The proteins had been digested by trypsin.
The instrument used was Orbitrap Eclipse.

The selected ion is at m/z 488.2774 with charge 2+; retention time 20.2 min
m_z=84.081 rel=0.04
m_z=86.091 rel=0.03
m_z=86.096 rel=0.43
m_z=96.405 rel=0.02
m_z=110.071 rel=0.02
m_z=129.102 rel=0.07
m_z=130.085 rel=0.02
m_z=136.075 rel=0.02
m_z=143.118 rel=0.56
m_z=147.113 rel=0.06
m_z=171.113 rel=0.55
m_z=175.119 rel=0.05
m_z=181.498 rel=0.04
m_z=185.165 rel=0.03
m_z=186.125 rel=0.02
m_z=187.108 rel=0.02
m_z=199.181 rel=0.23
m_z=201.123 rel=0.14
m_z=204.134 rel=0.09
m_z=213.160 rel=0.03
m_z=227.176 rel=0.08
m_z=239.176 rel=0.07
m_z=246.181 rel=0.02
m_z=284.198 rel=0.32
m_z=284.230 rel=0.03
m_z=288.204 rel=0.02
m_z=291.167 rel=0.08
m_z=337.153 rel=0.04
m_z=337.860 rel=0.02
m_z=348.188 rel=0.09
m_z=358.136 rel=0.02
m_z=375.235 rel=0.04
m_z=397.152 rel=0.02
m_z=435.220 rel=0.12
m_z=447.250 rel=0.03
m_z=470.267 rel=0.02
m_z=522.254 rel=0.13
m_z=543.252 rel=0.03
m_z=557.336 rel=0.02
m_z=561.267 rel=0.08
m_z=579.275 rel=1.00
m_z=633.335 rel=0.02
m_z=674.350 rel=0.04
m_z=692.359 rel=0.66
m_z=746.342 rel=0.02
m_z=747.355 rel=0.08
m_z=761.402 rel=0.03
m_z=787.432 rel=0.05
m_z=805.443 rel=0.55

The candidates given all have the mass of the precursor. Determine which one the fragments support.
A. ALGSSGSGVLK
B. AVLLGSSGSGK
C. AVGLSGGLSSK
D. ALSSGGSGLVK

Answer: B

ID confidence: very strong
Annotation: y(7) 579.28, y(8) 692.36, a(2) 143.12, b(2) 171.11, y(9) 805.44, L/I immonium 86.10, b(3) 284.20, int(LL-CO) 199.18, y(6) 522.25, y(5) 435.22, y(2) 204.13, y(4) 348.19, y(7)-H2O 561.27, int(LL) 227.18, y(3) 291.17, y(1)-H2O 129.10, y(1) 147.11, y(9)-H2O 787.43, y(8)-H2O 674.35, K-NH3 immonium 84.08, int(VL) 213.16, int(VL-CO) 185.17, y(2)-H2O 186.13, y(2)-NH3 187.11, y(1)-NH3 130.09